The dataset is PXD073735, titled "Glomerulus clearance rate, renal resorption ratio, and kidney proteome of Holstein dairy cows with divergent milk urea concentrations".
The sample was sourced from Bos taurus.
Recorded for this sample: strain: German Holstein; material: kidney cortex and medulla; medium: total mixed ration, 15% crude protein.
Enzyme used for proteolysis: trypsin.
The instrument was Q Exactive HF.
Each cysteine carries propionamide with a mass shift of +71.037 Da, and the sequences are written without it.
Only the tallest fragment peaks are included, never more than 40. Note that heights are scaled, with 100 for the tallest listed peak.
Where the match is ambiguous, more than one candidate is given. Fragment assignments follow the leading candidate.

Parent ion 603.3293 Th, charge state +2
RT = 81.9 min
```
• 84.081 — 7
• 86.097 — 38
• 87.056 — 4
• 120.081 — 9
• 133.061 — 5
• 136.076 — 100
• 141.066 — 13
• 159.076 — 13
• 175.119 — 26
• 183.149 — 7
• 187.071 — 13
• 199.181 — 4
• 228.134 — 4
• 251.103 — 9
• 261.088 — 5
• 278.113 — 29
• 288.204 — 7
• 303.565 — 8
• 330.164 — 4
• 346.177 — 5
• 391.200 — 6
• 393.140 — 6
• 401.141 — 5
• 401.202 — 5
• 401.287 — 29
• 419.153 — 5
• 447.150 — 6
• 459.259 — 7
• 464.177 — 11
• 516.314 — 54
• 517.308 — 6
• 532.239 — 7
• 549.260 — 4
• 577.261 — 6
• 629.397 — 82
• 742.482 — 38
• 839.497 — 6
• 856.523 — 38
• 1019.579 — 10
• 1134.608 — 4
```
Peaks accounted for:
136.076: imm. Y
629.397: y5
516.314: y4
86.097: imm. L/I
742.482: y6
856.523: y7
278.113: int(YN)
401.287: y3
175.119: y1
187.071: b2
159.076: a2
464.177: b4
1019.579: y8
288.204: y2
839.497: y7-NH3
577.261: b5
393.140: int(DYN)
391.200: int(YNL)
447.150: b4-NH3
228.134: int(NL)
1134.608: y9
87.056: imm. N
What it could be: {"ADYNLLDLLR": "very strong"}
Theoretical neutral mass: 1204.6452 Da; Precursor error: -0.9 ppm; Matched intensity: 82%; Cleavages seen: 9 of 9; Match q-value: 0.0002; Cleavage: one end was not made by the enzyme